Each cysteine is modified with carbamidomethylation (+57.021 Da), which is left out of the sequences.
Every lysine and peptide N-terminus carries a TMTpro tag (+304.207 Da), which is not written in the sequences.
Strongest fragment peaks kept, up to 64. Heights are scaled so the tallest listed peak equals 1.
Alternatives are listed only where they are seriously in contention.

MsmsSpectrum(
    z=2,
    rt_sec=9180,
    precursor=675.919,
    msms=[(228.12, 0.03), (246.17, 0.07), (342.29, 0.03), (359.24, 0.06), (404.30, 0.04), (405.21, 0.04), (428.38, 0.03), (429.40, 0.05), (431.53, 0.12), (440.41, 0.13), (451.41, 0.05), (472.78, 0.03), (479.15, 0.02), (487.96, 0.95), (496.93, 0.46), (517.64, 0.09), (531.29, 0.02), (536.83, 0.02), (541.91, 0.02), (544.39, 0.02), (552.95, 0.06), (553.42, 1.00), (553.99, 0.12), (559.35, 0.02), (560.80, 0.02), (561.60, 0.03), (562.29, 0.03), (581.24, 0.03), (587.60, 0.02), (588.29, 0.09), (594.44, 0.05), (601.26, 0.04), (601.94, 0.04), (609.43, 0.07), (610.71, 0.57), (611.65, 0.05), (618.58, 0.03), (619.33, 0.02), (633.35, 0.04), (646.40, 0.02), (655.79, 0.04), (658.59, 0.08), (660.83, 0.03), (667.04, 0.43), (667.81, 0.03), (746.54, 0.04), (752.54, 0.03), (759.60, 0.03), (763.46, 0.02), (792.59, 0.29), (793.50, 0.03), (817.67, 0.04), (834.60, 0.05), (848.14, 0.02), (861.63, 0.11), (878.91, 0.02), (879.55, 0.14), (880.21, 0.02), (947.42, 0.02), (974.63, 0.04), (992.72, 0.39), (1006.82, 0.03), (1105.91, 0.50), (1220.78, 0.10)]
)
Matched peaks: 246.17 (y2 +NL) | 359.24 (y3 +L) | 559.35 (y5 +SL) | 763.46 (y7 +GF) | 834.60 (y8 +A) | 404.30 (b1 +V) | 517.64 (b2 +I) | 588.29 (b3 +A) | 792.59 (b5 +GF) | 879.55 (b6 +S) | 992.72 (b7 +L) | 1105.91 (b8 +L) | 228.12 (y2-H2O) | 342.29 (y3-NH3) | 746.54 (y7-NH3) | 861.63 (b6-H2O) | 974.63 (b7-H2O) | 667.04 (p-H2O++) | 793.50 (b5 iso1)
Peptide call: VIAGFSLLNL
Est. probability: 0.99
Monoisotopic mass: 1349.8243 Da; Bond coverage: 7 of 9; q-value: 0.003; Precursor neutral mass: 1349.823 Da; Termini: one end was not made by the enzyme

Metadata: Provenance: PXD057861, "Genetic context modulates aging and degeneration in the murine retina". Organism: Mus musculus. Experimental condition: material: retina; mixed conditions: nine mouse strains at 4, 12 and 18 months, both sexes, plus pooled carrier channel. Proteolysis: trypsin. MS2 spectra: CID, acquired on Orbitrap Eclipse. Fragment m/z values are accurate only to about 0.5.